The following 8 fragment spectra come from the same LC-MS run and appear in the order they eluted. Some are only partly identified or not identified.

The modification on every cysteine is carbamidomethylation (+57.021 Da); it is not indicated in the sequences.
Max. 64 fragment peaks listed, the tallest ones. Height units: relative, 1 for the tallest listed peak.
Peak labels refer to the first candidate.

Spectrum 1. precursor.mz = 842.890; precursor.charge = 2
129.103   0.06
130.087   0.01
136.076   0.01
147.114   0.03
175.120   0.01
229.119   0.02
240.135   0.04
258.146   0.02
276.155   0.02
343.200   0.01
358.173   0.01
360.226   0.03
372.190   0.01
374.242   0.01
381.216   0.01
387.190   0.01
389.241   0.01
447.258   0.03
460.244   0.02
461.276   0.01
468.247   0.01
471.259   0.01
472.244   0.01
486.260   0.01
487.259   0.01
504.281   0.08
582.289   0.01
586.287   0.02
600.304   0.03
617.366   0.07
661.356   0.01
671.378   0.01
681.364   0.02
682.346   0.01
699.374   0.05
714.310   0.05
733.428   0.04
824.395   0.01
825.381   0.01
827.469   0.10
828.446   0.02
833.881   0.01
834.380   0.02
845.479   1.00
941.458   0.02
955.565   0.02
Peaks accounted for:
y1 +K	147.11
y2 +E	276.16
y3 +L	389.24
y9	941.46
y13++	714.31
b2 +EK	258.15
b3 +E	387.19
y1-H2O	129.10
y1-NH3	130.09
b2-H2O	240.14
precursor-H2O++	833.88
precursor-NH3++	834.38
Y immonium	136.08
Candidate sequences:
#1 EKEENNGGSTSYLEK [highly likely, 90%]

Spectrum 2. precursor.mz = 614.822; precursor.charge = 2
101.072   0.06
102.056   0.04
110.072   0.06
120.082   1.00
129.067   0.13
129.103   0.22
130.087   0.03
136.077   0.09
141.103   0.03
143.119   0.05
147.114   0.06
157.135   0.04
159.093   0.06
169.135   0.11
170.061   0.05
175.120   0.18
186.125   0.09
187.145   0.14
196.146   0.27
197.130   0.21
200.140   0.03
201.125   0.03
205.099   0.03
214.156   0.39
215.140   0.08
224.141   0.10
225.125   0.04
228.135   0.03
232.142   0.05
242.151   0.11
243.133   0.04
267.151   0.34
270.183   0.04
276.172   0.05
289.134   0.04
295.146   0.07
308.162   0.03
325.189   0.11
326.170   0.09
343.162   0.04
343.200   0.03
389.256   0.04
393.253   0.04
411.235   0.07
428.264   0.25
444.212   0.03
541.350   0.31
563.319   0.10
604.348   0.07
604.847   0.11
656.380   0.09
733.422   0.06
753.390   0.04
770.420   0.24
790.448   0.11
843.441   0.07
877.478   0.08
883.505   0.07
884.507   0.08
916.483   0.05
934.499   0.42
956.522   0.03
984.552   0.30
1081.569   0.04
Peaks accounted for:
y1 +R	175.12
y3 +TI	389.26
y5 +SS	563.32
y7 +GL	733.42
y8 +G	790.45
y9 +S	877.48
y10 +G	934.50
y11 +F	1081.57
b2 +FF	295.15
y10-H2O	916.48
a2	267.15
internal GGL	228.14
F immonium	120.08
Candidate sequences:
#1 FFGSGGLSSTIR [almost certain, 99%]

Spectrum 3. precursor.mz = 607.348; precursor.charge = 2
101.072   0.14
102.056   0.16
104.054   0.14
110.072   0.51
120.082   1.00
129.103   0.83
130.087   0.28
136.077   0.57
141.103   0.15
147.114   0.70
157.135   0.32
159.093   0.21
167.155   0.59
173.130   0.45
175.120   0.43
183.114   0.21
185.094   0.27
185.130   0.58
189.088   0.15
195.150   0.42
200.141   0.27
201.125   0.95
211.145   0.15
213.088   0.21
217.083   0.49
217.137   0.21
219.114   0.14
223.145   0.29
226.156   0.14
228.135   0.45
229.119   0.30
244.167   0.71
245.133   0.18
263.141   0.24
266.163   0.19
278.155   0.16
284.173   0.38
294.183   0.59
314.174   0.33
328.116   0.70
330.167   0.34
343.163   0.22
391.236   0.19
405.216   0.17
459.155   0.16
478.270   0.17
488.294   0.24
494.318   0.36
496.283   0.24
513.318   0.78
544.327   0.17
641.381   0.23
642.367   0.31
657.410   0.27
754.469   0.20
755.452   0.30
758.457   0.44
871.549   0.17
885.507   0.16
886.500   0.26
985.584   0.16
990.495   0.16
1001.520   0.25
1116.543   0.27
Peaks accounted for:
y1 +R	175.12
y4 +IQQ	544.33
y5 +L	657.41
y6 +T	758.46
y7 +L	871.55
y8 +N	985.58
b2 +DL	229.12
b3 +N	343.16
a2	201.13
Q immonium	101.07
Candidate sequences:
#1 DLNLTLIQQR [highly likely, 90%]
Looks chimeric with: TDLMLFPIHK/2 at m/z 607.83, with y1 147.11, b2 217.08, y2 284.17, b3 330.17, y5 641.38, y6 754.47, y7 885.51

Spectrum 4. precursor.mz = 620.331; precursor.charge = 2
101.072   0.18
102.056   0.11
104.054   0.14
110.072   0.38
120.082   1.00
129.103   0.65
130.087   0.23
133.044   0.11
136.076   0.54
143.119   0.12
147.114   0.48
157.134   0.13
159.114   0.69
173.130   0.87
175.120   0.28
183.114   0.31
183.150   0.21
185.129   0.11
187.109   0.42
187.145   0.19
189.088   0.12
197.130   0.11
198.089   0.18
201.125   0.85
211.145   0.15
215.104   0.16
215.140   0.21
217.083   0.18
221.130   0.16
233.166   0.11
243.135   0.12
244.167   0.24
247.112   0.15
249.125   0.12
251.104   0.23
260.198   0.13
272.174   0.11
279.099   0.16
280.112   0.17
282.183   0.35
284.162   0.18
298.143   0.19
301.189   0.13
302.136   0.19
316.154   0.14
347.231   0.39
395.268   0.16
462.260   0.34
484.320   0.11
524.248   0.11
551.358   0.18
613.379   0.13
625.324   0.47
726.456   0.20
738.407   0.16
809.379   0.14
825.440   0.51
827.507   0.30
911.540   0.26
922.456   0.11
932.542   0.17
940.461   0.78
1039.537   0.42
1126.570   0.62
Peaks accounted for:
y1 +K	147.11
y2 +L	260.20
y3 +S	347.23
y4 +D	462.26
y5 +Y	625.32
y6 +L	738.41
y7 +S	825.44
y8 +D	940.46
y9 +V	1039.54
y10 +S	1126.57
b2 +IS	201.13
y1-H2O	129.10
y1-NH3	130.09
y8-H2O	922.46
b2-H2O	183.11
b3-H2O	282.18
a2	173.13
internal SV-CO	159.11
internal SV	187.11
internal VD	215.10
internal YD-CO	251.10
internal YD	279.10
internal DSL-H2O	298.14
internal SVD	302.14
internal DSL	316.15
Y immonium	136.08
Candidate sequences:
#1 ISVDSLYDSLK [almost certain, 99%]

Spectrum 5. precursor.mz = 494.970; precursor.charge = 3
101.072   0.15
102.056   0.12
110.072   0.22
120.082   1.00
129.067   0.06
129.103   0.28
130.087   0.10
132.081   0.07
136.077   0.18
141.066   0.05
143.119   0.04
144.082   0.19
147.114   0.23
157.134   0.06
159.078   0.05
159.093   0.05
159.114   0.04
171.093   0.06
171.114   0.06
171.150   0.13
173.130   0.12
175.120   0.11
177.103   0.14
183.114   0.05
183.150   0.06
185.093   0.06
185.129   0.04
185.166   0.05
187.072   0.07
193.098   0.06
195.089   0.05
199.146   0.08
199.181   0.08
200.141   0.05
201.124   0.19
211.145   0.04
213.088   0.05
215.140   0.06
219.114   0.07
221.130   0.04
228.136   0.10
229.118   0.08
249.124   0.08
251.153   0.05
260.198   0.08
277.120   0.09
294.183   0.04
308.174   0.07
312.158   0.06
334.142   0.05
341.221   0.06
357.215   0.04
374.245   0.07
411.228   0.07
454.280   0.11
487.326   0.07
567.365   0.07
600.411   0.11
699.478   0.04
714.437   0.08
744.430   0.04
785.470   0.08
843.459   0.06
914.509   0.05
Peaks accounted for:
y1 +K	147.11
y2 +L	260.20
y3 +N	374.25
y4 +I	487.33
y5 +L	600.41
y6 +V	699.48
b2 +VV	199.15
y1-H2O	129.10
y1-NH3	130.09
y3-NH3	357.22
b4-H2O	411.23
a2	171.15
Q immonium	101.07
E immonium	102.06
Candidate sequences:
#1 VVETVQQVLINLK [almost certain, 99%]

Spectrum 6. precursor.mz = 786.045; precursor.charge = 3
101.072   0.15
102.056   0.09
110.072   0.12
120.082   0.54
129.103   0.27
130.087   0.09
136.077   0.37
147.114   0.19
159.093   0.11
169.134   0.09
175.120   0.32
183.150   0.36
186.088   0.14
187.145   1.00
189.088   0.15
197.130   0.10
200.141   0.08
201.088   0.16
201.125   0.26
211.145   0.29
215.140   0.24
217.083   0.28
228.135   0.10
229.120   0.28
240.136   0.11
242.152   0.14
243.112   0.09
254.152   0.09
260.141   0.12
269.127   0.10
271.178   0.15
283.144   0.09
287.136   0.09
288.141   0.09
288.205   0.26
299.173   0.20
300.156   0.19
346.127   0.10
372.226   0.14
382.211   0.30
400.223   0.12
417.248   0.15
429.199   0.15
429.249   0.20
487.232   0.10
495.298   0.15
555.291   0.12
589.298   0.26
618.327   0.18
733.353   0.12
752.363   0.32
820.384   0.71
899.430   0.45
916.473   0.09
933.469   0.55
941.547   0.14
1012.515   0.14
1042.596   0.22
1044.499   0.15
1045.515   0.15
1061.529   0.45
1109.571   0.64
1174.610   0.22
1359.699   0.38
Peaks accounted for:
y1 +R	175.12
y2 +I	288.21
y3 +E	417.25
y5 +GD	589.30
y6 +Y	752.36
y7 +F	899.43
y8 +L	1012.52
y9 +P	1109.57
y9++	555.29
b2 +SE	217.08
b3 +E	346.13
y2-NH3	271.18
y3-NH3	400.22
y19-H2O++	1061.53
a2	189.09
internal PFNQ	487.23
Q immonium	101.07
E immonium	102.06
F immonium	120.08
Y immonium	136.08
Candidate sequences:
#1 SEEPFNQSGGTLPLFYGDEIR [almost certain, 99%]

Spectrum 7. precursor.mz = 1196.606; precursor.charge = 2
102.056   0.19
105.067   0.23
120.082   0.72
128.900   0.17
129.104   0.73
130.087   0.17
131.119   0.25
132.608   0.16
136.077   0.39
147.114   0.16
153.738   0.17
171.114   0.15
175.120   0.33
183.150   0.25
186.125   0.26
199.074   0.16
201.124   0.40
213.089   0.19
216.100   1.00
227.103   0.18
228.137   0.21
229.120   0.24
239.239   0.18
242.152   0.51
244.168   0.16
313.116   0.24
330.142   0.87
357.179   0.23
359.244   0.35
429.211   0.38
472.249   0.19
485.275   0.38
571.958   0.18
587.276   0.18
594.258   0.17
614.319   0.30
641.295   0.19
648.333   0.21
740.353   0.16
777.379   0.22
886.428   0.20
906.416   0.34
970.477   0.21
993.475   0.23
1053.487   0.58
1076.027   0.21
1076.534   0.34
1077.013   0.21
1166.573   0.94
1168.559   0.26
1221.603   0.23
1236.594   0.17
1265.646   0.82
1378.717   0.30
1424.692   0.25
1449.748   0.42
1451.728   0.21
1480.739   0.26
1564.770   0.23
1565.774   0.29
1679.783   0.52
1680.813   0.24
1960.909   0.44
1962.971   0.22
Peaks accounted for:
y1 +R	175.12
y3 +LA	359.24
y6 +SSD	648.33
y7 +E	777.38
y8 +E	906.42
y9 +F	1053.49
y10 +L	1166.57
y11 +V	1265.65
y12 +I	1378.72
y13 +A	1449.75
y14 +D	1564.77
y15 +D	1679.78
y19++	1076.03
b2 +LQ	242.15
b4 +KD	485.28
b5 +E	614.32
E immonium	102.06
F immonium	120.08
y19++ iso1	1076.53
y14 iso1	1565.77
Candidate sequences:
#1 LQKDEVDDAIVLFEESSDLAR [almost certain, 99%]

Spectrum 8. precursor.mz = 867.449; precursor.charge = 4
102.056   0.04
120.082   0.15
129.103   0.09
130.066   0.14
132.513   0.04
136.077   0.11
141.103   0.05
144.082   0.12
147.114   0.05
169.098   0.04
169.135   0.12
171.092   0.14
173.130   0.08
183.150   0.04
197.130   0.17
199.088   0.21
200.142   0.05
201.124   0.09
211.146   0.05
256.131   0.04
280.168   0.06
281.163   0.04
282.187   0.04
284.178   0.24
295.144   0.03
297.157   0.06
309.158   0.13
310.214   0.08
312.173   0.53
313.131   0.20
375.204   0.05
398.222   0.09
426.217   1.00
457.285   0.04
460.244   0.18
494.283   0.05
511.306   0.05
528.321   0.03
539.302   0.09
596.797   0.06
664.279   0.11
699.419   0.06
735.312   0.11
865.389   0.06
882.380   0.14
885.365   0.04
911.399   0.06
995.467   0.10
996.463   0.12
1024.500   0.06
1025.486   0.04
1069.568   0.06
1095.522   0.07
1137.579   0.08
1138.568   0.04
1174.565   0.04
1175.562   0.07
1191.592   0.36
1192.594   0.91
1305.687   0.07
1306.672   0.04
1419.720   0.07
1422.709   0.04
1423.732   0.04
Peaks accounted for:
y1 +K	147.11
y4 +PSE	460.24
y5++ +E	295.14
y7 +EF	865.39
y25++	1422.71
b2 +AP	169.10
b3 +L	282.19
y1-H2O	129.10
y2-NH3++	130.07
y21-H2O++	1175.56
a2	141.10
E immonium	102.06
F immonium	120.08
Y immonium	136.08
Candidate sequences:
#1 APLILDLYAESDYNKLPVTLAATEEFEPSEK [about even, 60%]

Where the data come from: The biological source of the sample is Candida albicans. The enzyme used for digestion was trypsin. Fragment spectra were generated by HCD and measured on LTQ Orbitrap Elite.